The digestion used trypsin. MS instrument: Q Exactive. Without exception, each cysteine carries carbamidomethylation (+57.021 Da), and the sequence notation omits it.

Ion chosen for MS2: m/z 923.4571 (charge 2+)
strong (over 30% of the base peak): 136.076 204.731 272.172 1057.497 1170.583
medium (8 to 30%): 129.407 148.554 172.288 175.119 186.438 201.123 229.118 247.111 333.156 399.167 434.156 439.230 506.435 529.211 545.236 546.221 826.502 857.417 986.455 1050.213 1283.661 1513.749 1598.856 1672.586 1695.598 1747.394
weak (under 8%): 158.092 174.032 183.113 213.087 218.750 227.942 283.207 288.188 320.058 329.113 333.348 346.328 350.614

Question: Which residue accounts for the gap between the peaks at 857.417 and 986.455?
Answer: Subtraction gives 129.038, which matches the residue mass of glutamate (E) (129.043).

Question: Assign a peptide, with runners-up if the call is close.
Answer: QGFTELLAEGFVDTYR (confidence 99%)

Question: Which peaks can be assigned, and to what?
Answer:
175.119,y(1) +R
439.230,y(3) +TY
857.417,y(7)
986.455,y(8) +E
1057.497,y(9) +A
1170.583,y(10) +L
1283.661,y(11) +L
1513.749,y(13) +TE
333.156,b(3) +QGF
545.236,b(5)-H2O
546.221,b(5)-NH3
158.092,a(2)
136.076,Imm-Y

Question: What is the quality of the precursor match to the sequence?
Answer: Compared with the calculated m/z (923.4545), the error amounts to +2.8 ppm.